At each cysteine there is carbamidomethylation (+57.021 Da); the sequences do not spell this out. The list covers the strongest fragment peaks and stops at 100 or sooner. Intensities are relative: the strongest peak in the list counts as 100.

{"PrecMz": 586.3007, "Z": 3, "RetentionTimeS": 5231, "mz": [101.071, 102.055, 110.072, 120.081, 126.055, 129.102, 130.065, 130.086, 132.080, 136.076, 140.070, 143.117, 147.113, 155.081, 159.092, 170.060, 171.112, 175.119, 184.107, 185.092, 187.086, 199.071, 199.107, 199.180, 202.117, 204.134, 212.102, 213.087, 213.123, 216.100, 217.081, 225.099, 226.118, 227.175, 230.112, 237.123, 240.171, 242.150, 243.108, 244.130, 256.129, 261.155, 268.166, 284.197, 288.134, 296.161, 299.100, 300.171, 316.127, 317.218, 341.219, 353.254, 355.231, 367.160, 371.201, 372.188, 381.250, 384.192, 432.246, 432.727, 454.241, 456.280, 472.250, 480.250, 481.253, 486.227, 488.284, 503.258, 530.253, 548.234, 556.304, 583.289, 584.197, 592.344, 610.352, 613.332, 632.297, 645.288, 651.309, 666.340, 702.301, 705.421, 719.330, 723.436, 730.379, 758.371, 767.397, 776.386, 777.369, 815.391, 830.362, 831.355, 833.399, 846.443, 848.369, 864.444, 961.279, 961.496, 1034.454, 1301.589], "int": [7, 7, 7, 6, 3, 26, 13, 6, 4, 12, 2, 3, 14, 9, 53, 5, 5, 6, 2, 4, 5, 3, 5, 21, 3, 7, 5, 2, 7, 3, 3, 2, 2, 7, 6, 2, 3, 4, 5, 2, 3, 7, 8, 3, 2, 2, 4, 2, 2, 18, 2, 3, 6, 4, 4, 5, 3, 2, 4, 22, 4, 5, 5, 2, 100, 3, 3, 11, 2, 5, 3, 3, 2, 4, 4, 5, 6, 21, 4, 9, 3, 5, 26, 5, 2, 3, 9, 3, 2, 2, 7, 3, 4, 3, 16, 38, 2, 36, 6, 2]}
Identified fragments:
* 101.07 = immonium Q
* 102.06 = immonium E
* 129.10 = y1-H2O
* 130.09 = y1-NH3
* 147.11 = y1
* 159.09 = immonium W
* 199.18 = a2
* 227.18 = b2
* 244.13 = y2-NH3
* 256.13 = internal-TPG
* 261.16 = y2
* 268.17 = internal-PGL
* 355.23 = b3
* 371.20 = y3-H2O
* 372.19 = y3-NH3
* 454.24 = internal-PGLW
* 456.28 = b4
* 486.23 = y4-NH3
* 503.26 = y4
* 583.29 = internal-PGLWE
* 592.34 = b6-H2O
* 610.35 = b6
* 632.30 = y5
* 651.31 = y11²⁺
* 702.30 = y6-NH3
* 705.42 = b7-H2O
* 719.33 = y6
* 723.44 = b7
* 830.36 = y7-H2O
* 831.36 = y7-NH3
* 848.37 = y7
* 1034.45 = y8
* 1301.59 = y11
Potential peptides:
1) IIQTPGLWESENQNK - 99%
Mods: none
Elemental formula: C77H121N21O26
Precursor error: +0.6 ppm
Neutral mass: 1755.880 Da
Stretches of unproven order: P5-G6, N12-Q13

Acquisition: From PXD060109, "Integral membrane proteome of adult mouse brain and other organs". The sample material stems from Mus musculus. Sample details: genotype: wild type; material: heart; extract: integral membrane fraction (carbonate-extracted); time: adult. The digestion used trypsin.